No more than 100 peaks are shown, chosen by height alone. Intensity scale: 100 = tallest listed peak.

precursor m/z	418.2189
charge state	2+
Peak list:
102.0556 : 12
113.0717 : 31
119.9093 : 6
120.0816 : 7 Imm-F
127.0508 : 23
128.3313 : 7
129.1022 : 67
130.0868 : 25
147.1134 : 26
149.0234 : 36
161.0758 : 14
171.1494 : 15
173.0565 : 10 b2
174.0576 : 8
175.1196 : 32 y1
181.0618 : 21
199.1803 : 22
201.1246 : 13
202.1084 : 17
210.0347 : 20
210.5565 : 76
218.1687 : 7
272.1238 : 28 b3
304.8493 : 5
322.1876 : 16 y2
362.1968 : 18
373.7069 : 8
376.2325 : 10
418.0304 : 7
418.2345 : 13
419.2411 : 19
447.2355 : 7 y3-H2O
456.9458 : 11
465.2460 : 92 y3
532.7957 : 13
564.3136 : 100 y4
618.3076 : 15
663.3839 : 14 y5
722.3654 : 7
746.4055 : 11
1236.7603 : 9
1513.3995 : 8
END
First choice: GDVVE(me)FR, 0.90
PTMs: methylation on E5; Molecular formula: C37H58N10O12; Calculated monoisotopic mass: 834.4236 Da; Mass error: -0.4 ppm; Intensity explained: 34%; Cleavages seen: 5 of 6; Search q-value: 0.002; Protein match: Ribonuclease J2 (rnjB, O31760); Position in protein: 419-425; Protein's organism: Bacillus subtilis; Measured neutral mass: 834.423 Da; Order not shown by the fragments: G1-D2

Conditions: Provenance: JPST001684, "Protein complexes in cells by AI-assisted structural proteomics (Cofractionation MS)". In terms of species, the sample is from Bacillus subtilis subsp. subtilis str. 168. The sample: strain: 168. Digestion was done with trypsin. Mass spectrometer used: Q Exactive.